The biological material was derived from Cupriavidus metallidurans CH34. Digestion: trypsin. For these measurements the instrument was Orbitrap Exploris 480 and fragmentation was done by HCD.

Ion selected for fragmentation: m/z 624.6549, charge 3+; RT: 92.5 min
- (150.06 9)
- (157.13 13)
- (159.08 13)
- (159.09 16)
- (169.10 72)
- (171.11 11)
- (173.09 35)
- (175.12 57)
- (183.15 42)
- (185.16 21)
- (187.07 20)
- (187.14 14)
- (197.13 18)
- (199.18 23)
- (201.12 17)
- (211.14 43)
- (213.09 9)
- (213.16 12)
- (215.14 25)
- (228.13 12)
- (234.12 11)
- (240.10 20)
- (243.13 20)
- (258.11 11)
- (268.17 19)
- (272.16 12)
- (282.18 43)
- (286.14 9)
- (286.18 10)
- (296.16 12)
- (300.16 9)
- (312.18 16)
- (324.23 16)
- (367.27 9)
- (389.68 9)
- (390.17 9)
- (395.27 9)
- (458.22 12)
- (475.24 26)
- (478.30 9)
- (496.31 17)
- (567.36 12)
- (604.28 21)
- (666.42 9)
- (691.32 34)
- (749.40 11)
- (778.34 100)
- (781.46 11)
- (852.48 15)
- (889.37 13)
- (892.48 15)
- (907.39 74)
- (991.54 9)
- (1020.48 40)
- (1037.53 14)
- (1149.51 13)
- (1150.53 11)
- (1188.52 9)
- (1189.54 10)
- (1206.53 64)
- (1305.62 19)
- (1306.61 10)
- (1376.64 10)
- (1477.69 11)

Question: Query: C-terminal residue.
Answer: Arginine, i.e. R.

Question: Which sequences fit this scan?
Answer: APLITAVGELESSEYHR
Assignment confidence: high

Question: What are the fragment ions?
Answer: 778.34 y6 | 907.39 y7 | 169.10 b2 | 1206.53 y10 | 175.12 y1 | 211.14 PL internal | 282.18 b3 | 183.15 PL-CO internal | 1020.48 y8 | 173.09 TA internal | 691.32 y5 | 475.24 y3 | 215.14 IT internal | 604.28 y4 | 243.13 EL internal | 187.07 GE internal | 268.17 ITA-H2O internal | 1305.62 y11 | 197.13 IT-H2O internal | 496.31 b5 | 324.23 PLI internal | 312.18 y2 | 852.48 b9 | 187.14 IT-CO internal | 1149.51 y9 | 889.37 y7-H2O | 159.08 GE-CO internal | 228.13 AVG internal | 272.16 TAV internal | 567.36 b6 | 171.11 AV internal | 1477.69 y13 | 286.18 ITA internal | 1376.64 y12 | 478.30 b5-H2O | 389.68 y6²⁺ | 367.27 a4 | 300.16 GEL internal | 1188.52 y10-H2O | 666.42 b7 | 286.14 VGE internal | 395.27 b4

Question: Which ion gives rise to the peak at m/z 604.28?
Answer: The peak at m/z 604.28 is y4: the last 4 residues (EYHR), charge 1+.

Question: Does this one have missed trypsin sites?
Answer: It has none.

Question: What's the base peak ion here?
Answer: m/z: 778.34 | Ion: y6 | Description: the last 6 residues (SSEYHR), charge 1+

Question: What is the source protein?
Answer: Arylformamidase (Rmet_2822, Q1LJI1), residues 248 to 264.